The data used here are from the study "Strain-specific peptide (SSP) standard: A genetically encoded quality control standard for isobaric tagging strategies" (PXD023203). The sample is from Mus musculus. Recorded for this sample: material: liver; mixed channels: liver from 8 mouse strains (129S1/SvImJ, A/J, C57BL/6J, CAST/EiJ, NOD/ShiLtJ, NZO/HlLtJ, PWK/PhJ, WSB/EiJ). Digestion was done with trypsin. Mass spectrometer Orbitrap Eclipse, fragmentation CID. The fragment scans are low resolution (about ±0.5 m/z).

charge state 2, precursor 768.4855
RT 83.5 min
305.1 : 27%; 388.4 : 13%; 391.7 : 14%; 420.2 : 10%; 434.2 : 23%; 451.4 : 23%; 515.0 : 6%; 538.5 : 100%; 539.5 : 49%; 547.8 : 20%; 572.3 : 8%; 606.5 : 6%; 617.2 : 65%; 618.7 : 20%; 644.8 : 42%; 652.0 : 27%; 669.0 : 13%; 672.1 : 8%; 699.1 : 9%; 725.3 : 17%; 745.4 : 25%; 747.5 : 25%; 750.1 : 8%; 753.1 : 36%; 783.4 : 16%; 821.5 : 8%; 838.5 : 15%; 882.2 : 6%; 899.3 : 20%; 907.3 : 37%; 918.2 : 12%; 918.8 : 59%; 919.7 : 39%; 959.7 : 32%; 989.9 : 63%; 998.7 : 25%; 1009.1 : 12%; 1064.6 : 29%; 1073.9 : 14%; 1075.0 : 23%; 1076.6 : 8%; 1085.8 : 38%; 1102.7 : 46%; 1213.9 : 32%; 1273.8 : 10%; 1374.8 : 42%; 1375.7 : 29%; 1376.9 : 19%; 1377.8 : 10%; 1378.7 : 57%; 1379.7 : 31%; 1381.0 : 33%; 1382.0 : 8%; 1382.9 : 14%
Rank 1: (tmtpro)-T(fo)IAPALVSK(tmtpro)
Confidence in the match: probable, 90%
Alternatives: none in contention
PTMs: a TMTpro tag on the N-terminus, formylation on T1 and a TMTpro tag on K9
Mass error: -1.0 ppm
Matched intensity: 32%
Bonds covered: 6 of 8
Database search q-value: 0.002
Peak labels: 434.2: b1, 451.4: y1, 538.5: y2, 618.7: b3, 821.5: y5, 918.8: y6, 919.7: y6 isotope, 989.9: y7, 998.7: b7, 1085.8: b8, 1102.7: y8